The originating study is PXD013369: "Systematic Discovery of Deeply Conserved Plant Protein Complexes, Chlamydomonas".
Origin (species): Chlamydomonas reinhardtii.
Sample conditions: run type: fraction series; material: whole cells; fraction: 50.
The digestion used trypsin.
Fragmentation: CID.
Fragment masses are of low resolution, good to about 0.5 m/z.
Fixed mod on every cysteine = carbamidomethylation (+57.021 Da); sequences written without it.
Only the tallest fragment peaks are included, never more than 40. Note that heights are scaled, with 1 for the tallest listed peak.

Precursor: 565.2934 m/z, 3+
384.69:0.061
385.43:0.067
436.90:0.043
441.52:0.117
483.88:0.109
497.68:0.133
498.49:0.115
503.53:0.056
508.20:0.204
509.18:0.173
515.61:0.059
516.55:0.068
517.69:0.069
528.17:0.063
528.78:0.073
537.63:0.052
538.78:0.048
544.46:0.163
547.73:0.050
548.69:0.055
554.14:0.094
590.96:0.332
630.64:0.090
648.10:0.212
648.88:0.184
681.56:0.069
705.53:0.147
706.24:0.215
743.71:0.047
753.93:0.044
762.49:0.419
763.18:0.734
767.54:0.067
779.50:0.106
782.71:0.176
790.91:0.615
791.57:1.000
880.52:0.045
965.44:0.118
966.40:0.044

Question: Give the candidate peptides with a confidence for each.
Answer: LGNDDWILHLDNLR
Probability correct: 99%

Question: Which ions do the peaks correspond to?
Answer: 497.68 y8^2, 648.10 y10^2, 705.53 y11^2, 762.49 y12^2, 767.54 y6, 790.91 y13^2, 880.52 y7

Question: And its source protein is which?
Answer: Alpha-1,4 glucan phosphorylase (CHLRE_12g552200v5, A8IYK1), residues 672 to 685.

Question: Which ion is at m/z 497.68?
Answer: The peak at m/z 497.68 comes from y8^2, that is, the last 8 residues (ILHLDNLR), charge 2+.